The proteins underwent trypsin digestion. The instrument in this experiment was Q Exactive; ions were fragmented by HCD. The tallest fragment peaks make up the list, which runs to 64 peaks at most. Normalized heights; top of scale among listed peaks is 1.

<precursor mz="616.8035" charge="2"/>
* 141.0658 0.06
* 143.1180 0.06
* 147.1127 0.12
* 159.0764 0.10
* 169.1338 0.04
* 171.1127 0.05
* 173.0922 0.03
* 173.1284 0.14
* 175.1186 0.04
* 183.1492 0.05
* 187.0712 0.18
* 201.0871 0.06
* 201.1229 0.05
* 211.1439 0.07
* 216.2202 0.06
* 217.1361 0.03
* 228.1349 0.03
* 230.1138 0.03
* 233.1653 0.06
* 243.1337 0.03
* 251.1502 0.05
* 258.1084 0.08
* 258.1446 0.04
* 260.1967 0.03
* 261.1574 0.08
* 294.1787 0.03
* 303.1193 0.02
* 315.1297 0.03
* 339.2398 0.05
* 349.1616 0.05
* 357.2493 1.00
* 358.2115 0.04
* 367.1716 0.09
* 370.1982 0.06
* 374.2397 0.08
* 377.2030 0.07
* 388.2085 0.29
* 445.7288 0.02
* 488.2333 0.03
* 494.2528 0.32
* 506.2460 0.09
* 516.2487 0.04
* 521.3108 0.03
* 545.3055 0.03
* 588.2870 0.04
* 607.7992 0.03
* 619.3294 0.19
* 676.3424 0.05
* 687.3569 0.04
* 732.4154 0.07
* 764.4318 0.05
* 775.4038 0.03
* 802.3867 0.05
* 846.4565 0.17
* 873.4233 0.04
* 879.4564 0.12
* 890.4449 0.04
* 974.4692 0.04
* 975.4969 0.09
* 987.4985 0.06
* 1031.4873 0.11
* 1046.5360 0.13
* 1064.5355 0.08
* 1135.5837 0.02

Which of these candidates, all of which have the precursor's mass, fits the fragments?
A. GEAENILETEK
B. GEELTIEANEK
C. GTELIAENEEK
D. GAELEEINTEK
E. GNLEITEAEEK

Best fit: A
The b and y ions that match come to 11 for A, 4 for B, 3 for C, 5 for D and 2 for E.

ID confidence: 0.99
Peak assignments: y1 at 147.11, a2 at 159.08, b2 at 187.07, a3 at 230.11, b3 at 258.11, y2-H2O at 258.14, int. AEN at 315.13, y3 at 377.20, y4-H2O at 488.23, y4 at 506.25, y10 2+ at 588.29, precursor-H2O 2+ at 607.80, y5 at 619.33, y6 at 732.42, y7 at 846.46, y8 at 975.50, y9 at 1046.54